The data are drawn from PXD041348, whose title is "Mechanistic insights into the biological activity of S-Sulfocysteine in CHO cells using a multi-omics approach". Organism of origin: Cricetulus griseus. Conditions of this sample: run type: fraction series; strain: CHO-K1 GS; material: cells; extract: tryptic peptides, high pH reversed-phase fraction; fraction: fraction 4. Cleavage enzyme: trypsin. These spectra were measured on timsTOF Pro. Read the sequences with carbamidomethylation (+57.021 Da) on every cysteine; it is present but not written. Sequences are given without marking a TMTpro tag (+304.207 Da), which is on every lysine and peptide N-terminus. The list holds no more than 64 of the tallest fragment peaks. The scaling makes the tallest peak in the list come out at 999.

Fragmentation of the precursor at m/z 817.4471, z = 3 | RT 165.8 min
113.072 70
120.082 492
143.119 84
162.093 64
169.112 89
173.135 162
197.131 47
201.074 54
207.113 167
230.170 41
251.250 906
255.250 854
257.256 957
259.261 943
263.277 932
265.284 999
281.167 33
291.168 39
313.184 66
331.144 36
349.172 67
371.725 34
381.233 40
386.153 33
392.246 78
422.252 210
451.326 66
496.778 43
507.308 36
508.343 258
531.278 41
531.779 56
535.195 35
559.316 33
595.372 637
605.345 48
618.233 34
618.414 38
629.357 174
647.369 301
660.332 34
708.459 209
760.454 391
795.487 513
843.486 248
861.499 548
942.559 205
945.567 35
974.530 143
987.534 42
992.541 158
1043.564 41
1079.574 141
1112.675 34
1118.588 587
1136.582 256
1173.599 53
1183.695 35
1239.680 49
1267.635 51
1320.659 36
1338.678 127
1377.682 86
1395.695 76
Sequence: SPASLTMSGMAGLFSISGK
Certainty: firm
Theoretical neutral mass: 2449.3206 Da | Mass error: -0.5 ppm | Matched intensity: 44% | Bonds covered: 16 of 18 | Protein's organism: Cricetulus griseus | Neutral mass: 2449.319 Da
Peak identities: immonium F 120.08, b_1 392.25, y_1 451.33, y_2 508.34, y_3 595.37, b_4-H2O 629.36, b_4 647.37, y_4 708.46, b_5 760.45, y_5 795.49, b_6-H2O 843.49, b_6 861.50, y_6 942.56, b_7-H2O 974.53, b_7 992.54, b_8 1079.57, y_8 1112.68, b_9-H2O 1118.59, b_9 1136.58, y_9 1183.70, b_10 1267.64, b_11-H2O 1320.66, b_11 1338.68, b_12-H2O 1377.68, b_12 1395.70